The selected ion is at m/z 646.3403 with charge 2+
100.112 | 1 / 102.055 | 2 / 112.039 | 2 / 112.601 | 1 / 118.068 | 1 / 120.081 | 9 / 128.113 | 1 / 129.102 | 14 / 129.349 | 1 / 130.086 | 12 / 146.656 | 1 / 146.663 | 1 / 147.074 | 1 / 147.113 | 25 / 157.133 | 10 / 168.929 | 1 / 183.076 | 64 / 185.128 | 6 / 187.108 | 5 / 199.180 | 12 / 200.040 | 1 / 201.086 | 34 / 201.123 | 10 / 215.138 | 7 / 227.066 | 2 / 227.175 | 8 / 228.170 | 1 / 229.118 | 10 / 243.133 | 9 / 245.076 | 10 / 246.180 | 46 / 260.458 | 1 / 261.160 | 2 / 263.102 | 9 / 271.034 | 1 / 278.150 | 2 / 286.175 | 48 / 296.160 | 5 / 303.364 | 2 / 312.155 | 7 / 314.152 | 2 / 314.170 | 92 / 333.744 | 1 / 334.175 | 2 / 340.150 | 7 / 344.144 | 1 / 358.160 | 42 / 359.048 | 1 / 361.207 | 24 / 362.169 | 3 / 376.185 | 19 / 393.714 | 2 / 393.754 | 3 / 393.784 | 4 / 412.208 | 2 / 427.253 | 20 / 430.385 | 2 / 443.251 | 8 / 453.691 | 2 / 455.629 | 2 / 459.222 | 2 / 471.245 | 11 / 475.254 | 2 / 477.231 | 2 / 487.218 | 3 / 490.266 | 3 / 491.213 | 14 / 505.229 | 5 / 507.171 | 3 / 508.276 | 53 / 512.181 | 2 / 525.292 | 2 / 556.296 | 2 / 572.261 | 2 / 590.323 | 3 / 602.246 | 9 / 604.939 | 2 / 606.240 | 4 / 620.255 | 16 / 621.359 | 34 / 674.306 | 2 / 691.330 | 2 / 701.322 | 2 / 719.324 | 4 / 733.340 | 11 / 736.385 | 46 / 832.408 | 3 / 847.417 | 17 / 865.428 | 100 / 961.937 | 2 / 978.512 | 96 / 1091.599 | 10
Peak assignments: y1 = 147.113, y2 = 246.180, y3 = 361.207, y4 = 508.276, y5 = 621.359, y6 = 736.385, y7 = 865.428, y8 = 978.512, y9 = 1091.599, b2 = 201.086, b3 = 314.170, b4 = 427.253, b5 = 556.296, y1-H2O = 129.102, y1-NH3 = 130.086, y2-H2O = 228.170, y4-H2O = 490.266, y7-H2O = 847.417, b2-H2O = 183.076, b3-H2O = 296.160, a1 = 102.055, a3 = 286.175, int(AL-CO) = 157.133, int(AL) = 185.128, int(LL-CO) = 199.180, int(DI-CO) = 201.123, int(LE-CO) = 215.138, int(ED-H2O) = 227.066, int(LL) = 227.175, int(DI) = 229.118, int(LE) = 243.133, int(ED) = 245.076, int(IF) = 261.160, int(FD) = 263.102, int(LED-H2O) = 340.150, int(LED) = 358.160, int(FDV) = 362.169, int(DIF) = 376.185, int(LLED) = 471.245, int(IFDV) = 475.254, int(DIFD) = 491.213, int(EDIF) = 505.229, imm. F = 120.081
Interpretation: [+42.0106]-SALLEDIFDVK
Confidence: near certain
Modified residues: acetylation on the N-terminus
Error: -3.6 ppm
Explained intensity: 87%
Source protein: DNA-directed RNA polymerases I, II, and III subunit RPABC3 (G4V892)
Protein positions: 2-12
Measured neutral mass: 1290.666 Da
Order not fixed by the main ion series: S1-A2

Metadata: This sample is of Schistosoma mansoni origin. Sample details: material: esophageal fragment of adult worm; time: adult, 45 days after mouse infection. The proteins had been digested by trypsin. For these measurements the instrument was Q Exactive HF.